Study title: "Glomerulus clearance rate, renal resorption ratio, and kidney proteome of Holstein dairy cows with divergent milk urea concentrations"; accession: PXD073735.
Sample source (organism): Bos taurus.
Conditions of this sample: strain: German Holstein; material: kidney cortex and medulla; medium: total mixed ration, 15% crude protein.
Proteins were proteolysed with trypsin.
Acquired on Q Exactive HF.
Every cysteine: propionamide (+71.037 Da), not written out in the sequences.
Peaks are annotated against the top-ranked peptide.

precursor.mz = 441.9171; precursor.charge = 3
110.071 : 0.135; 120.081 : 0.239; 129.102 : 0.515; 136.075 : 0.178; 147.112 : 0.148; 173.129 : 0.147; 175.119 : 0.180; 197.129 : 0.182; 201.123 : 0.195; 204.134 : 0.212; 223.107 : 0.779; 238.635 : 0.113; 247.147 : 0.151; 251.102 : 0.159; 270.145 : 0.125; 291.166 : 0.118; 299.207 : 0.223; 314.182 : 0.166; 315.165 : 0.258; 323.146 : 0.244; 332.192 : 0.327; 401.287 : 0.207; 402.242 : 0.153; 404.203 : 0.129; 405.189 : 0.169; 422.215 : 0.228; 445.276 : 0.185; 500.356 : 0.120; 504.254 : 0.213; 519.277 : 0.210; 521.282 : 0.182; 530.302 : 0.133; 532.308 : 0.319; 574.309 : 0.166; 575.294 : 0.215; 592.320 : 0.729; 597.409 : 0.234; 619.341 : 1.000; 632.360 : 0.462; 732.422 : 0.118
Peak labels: y1 147.112, y2 204.134, y3 332.192, y4 445.276, y5 532.308, y6 619.341, y7 732.422, b3 323.146, b4 422.215, b5 521.282, b6 592.320, y1-H2O 129.102, y3-H2O 314.182, y3-NH3 315.165, b4-H2O 404.203, b4-NH3 405.189, b5-NH3 504.254, b6-H2O 574.309, b6-NH3 575.294, int IS-CO 173.129, int IS 201.123, immonium H 110.071
Rank 1: QGHVVAISSIQGK, probability 99%
Chemical formula: C57H98N18O18 | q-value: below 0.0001 | Species: Bos taurus | Observed mass: 1322.729 Da